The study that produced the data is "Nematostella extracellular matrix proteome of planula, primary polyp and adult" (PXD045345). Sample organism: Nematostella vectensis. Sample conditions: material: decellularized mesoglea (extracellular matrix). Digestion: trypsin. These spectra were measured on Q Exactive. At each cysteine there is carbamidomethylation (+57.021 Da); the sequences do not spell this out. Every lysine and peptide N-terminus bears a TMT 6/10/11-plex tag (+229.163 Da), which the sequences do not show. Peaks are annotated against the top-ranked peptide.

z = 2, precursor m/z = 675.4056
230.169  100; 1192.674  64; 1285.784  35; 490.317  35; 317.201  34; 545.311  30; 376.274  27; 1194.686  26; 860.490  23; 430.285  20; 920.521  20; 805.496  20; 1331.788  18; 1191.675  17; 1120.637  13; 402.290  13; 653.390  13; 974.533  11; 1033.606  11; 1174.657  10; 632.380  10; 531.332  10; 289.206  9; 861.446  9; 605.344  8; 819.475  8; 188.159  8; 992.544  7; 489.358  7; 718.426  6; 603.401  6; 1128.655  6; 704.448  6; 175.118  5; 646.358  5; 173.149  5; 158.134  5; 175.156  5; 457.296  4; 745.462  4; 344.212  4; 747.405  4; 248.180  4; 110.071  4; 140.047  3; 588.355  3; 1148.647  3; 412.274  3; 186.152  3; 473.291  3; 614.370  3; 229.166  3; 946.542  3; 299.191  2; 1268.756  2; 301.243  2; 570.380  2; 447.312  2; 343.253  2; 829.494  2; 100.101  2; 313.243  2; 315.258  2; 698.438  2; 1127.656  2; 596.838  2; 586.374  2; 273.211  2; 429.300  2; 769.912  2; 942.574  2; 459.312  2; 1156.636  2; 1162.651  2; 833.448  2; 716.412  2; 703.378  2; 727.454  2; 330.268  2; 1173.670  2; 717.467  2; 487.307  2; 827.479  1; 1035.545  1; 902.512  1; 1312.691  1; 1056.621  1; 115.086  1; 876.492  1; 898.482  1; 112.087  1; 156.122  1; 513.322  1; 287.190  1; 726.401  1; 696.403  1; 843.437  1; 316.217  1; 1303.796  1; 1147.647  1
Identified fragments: 230.169 -> cleaved tag; 289.206 -> a1; 317.201 -> b1; 344.212 -> y4-NH3++; 376.274 -> y1; 402.290 -> a2; 412.274 -> b2-H2O; 430.285 -> b2; 489.358 -> y2; 545.311 -> b3; 586.374 -> y3-NH3; 603.401 -> y3; 646.358 -> b4; 704.448 -> y4; 747.405 -> b5; 805.496 -> y5; 833.448 -> a6; 843.437 -> b6-H2O; 861.446 -> b6; 902.512 -> y6-H2O; 920.521 -> y6; 946.542 -> a7; 974.533 -> b7; 1033.606 -> y7
ID: SLDTTNLK [0.99]
Molecular formula: C53[13C]8H106N12[15N]2O19; Monoisotopic mass: 1348.7968 Da; Precursor error: -0.1 ppm; Intensity explained: 44%; Backbone bonds with an ion: 7 of 7; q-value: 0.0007; Protein match: Cilia- and flagella-associated protein 61 N-terminal domain-containing protein (NEMVEDRAFT_v1g245069, A7SG85); Protein positions: 1027-1034; Organism: Nematostella vectensis